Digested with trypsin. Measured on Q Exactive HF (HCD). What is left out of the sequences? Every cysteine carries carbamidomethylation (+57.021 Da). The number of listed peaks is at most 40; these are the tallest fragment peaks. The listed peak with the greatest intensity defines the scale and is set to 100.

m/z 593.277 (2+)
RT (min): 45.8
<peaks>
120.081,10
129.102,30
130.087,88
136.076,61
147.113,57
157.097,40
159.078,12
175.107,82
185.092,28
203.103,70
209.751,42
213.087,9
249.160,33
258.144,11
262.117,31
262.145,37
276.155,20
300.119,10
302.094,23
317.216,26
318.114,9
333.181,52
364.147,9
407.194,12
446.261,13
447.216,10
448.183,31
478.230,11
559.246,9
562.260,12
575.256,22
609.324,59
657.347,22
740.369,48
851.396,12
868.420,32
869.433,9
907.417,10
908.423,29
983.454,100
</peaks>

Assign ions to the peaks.
147.113 is y1 +K, 317.216 is y3 +AV, 446.261 is y4 +E, 609.324 is y5 +Y, 740.369 is y6 +M, 868.420 is y7 +Q, 983.454 is y8 +D, 203.103 is b2 +TT, 129.102 is y1-H2O, 130.087 is y1-NH3, 851.396 is y7-NH3, 185.092 is b2-H2O, 300.119 is b3-H2O, 175.107 is a2, 364.147 is internal-YEA, 136.076 is Y immonium

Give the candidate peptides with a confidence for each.
TTDQMYEAVK
Match probability: 0.99

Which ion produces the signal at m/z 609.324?
That peak, m/z 609.324, is y5: the last 5 residues (YEAVK), charge 1+.

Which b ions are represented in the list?
b2.

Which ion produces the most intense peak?
For m/z 983.454, the assignment is y8: the last 8 residues (DQMYEAVK), charge 1+.

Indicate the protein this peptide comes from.
Coenzyme A biosynthesis bifunctional protein CoaBC (coaBC, A0A3Q8CDN5, Liquorilactobacillus hordei), residues 249 to 258.